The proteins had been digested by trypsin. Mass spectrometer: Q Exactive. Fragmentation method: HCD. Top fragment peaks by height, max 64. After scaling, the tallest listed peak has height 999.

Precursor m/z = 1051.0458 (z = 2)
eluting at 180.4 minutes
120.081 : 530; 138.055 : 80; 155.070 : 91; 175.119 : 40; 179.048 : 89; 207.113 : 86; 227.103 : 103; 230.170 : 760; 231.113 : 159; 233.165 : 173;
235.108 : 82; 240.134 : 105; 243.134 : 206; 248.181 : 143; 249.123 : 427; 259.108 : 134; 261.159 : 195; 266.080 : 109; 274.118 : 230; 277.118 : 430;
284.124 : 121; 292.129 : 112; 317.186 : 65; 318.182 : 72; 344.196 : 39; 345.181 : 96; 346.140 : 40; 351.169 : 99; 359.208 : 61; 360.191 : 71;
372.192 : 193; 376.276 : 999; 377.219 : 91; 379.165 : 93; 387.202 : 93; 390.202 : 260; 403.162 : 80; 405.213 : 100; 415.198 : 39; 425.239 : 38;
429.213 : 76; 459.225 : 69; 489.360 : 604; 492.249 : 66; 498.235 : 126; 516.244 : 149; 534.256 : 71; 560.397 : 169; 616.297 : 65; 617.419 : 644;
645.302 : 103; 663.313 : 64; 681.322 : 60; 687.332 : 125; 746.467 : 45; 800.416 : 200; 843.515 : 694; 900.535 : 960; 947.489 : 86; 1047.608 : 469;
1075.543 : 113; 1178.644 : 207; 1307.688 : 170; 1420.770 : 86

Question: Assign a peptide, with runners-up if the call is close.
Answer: EFIGSFLEMFGPEGALK(tmt)
How sure: 99%

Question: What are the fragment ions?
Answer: 376.276: y(1), 900.535: y(7), 230.170: cleaved tag, 843.515: y(6), 617.419: y(4), 489.360: y(2), 120.081: immonium F, 1047.608: y(8), 277.118: b(2), 249.123: a(2), 390.202: b(3), 274.118: internal-GSF-H2O, 1178.644: y(9), 243.134: internal-LE, 261.159: internal-FI, 372.192: b(3)-H2O, 233.165: internal-FI-CO, 1307.688: y(10), 560.397: y(3), 516.244: b(5)-H2O, 259.108: b(2)-H2O, 284.124: internal-GPE, 292.129: internal-GSF, 227.103: internal-PE, 405.213: internal-FIGS, 207.113: internal-SF-CO, 1420.770: y(11), 235.108: internal-SF, 429.213: b(4)-H2O, 318.182: internal-FIG, 534.256: b(5), 663.313: b(6)-H2O, 681.322: b(6), 746.467: y(5)